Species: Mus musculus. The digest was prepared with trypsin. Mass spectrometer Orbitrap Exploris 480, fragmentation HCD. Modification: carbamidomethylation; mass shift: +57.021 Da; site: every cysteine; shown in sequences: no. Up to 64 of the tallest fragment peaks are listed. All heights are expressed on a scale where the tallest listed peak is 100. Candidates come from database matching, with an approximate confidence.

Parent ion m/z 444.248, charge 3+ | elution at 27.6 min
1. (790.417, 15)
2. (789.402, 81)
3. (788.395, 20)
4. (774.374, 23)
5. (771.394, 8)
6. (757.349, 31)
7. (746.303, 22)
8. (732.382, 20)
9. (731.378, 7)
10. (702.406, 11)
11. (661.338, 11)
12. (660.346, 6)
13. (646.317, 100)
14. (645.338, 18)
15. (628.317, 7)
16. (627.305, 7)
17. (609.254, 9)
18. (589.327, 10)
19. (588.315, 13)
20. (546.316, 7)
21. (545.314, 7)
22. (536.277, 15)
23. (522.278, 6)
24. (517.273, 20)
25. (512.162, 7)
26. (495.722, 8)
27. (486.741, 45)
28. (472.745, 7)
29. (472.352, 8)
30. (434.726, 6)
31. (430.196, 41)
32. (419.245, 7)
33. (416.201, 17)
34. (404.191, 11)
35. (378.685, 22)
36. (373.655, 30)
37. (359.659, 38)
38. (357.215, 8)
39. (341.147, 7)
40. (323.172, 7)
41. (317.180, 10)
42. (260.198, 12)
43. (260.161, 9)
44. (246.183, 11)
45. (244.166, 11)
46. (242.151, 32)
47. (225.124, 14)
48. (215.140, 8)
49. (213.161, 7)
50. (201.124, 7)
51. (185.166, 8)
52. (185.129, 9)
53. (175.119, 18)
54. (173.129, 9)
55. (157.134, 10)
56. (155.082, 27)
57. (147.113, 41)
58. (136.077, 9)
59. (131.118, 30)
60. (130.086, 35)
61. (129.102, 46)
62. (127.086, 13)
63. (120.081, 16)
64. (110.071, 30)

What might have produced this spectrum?
YRECHLLVLK, 0.99

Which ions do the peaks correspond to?
147.113 y1, 260.198 y2, 472.352 y4, 609.254 b4, 746.303 b5, 373.655 b5^2, 430.196 b6^2, 486.741 b7^2, 536.277 b8^2, 129.102 y1-H2O, 130.086 y1-NH3, 110.071 Imm-H, 136.077 Imm-Y

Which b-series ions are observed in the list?
b4, b5, b6, b7 and b8.

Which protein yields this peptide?
CCR4-NOT transcription complex subunit 1 (Cnot1, Q6ZQ08), residues 1683 to 1692.